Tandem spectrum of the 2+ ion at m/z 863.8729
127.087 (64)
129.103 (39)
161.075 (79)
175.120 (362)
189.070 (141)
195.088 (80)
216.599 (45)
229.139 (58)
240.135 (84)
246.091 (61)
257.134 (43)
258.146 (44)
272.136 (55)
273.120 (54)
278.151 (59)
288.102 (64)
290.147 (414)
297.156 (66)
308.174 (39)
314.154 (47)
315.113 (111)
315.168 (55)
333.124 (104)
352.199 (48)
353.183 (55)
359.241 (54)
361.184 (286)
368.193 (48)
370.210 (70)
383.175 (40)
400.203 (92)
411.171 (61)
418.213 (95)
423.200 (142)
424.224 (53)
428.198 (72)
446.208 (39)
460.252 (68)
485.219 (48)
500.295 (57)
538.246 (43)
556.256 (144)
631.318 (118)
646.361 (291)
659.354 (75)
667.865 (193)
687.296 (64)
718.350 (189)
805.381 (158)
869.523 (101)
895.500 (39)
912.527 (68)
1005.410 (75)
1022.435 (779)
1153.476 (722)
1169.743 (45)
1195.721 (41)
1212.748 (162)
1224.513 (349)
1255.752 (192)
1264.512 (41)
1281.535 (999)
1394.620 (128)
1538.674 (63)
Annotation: 161.075 is a2, 175.120 is y1, 189.070 is b2, 240.135 is int. GSL-H2O, 246.091 is b3, 258.146 is int. GSL, 272.136 is y2-H2O, 273.120 is y2-NH3, 290.147 is y2, 315.113 is b4-H2O, 315.168 is int. GSLG, 333.124 is b4, 361.184 is y3, 418.213 is a5, 428.198 is b5-H2O, 446.208 is b5, 460.252 is y4, 485.219 is b6-H2O, 556.256 is b7-H2O, 631.318 is y6, 687.296 is b8-H2O, 718.350 is y7, 805.381 is y8, 1005.410 is y10-NH3, 1022.435 is y10, 1153.476 is y11, 1224.513 is y12, 1264.512 is y13-NH3, 1281.535 is y13, 1394.620 is y14, 1538.674 is y16
Sequences that fit:
* GMGSLGAMC(+57.02)GSSGNVADR [confident, 99%]
Modified residues: carbamidomethylation on C9; Chemical formula: C65H111N23O26S3; Mass error: +4.6 ppm; Explained intensity: 70%; Cleavages seen: 14 of 17

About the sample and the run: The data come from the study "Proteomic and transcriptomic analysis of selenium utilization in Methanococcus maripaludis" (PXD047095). Species of origin: Methanococcus maripaludis. Experimental condition: strain: JJ (DSM 2067); genome: CP026606; material: cells; medium: McSe medium. Protease: trypsin. For these measurements the instrument was Q Exactive and fragmentation was done by HCD.